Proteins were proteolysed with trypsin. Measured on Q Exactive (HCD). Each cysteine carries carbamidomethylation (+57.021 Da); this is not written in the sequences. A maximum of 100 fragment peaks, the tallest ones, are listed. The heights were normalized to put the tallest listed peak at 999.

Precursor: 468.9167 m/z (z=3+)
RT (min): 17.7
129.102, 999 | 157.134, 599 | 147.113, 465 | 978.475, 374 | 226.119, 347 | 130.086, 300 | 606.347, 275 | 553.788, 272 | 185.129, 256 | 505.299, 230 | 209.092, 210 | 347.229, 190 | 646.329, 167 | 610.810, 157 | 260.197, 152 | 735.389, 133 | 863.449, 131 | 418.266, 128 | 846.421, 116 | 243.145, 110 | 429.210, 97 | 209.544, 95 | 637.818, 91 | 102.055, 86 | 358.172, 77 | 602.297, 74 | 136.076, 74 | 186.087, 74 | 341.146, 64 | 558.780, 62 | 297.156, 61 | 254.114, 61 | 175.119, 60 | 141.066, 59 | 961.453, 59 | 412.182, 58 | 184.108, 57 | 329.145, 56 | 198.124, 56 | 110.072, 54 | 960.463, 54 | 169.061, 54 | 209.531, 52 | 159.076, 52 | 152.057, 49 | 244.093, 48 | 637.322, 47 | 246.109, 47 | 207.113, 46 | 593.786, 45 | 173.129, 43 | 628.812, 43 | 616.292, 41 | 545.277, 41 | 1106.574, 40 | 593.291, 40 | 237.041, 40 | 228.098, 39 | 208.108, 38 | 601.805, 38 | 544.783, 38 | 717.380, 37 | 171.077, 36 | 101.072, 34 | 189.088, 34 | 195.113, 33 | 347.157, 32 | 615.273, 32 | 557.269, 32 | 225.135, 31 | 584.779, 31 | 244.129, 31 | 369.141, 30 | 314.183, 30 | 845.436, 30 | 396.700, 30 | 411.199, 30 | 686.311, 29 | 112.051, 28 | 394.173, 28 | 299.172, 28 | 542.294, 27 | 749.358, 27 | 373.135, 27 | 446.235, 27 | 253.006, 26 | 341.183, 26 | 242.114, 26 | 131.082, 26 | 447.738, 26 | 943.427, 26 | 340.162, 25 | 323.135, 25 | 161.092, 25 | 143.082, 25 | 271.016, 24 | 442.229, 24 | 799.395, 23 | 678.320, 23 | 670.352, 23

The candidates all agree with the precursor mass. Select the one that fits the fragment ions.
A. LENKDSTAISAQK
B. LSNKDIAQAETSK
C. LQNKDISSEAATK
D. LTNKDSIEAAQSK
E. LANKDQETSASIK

Candidate E. A count of matched b and y ions gives 2 for A, 2 for B, 2 for C, 2 for D and 18 for E.

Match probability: 0.99
Ion assignments: 147.113 = y1; 260.197 = y2; 347.229 = y3; 418.266 = y4; 505.299 = y5; 606.347 = y6; 735.389 = y7; 863.449 = y8; 978.475 = y9; 1106.574 = y10; 553.788 = y10 2+; 610.810 = y11 2+; 646.329 = y12 2+; 185.129 = b2; 299.172 = b3; 542.294 = b5; 670.352 = b6; 799.395 = b7; 129.102 = y1-H2O; 130.086 = y1-NH3; 717.380 = y7-H2O; 845.436 = y8-H2O; 846.421 = y8-NH3; 960.463 = y9-H2O; 961.453 = y9-NH3; 544.783 = y10-H2O 2+; 545.277 = y10-NH3 2+; 601.805 = y11-H2O 2+; 602.297 = y11-NH3 2+; 637.322 = y12-H2O 2+; 637.818 = y12-NH3 2+; 157.134 = a2; 131.082 = SA-CO internal; 141.066 = SA-H2O internal; 159.076 = SA internal; 161.092 = TS-CO internal; 171.077 = TS-H2O internal; 186.087 = AN internal; 189.088 = TS internal; 228.098 = SAS-H2O internal; 243.145 = NK internal; 244.093 = DQ internal; 244.129 = KD internal; 246.109 = SAS internal; 314.183 = ANK internal; 347.157 = TSAS internal; 358.172 = NKD internal; 373.135 = DQE internal; 429.210 = ANKD internal; 101.072 = Q immonium; 102.055 = E immonium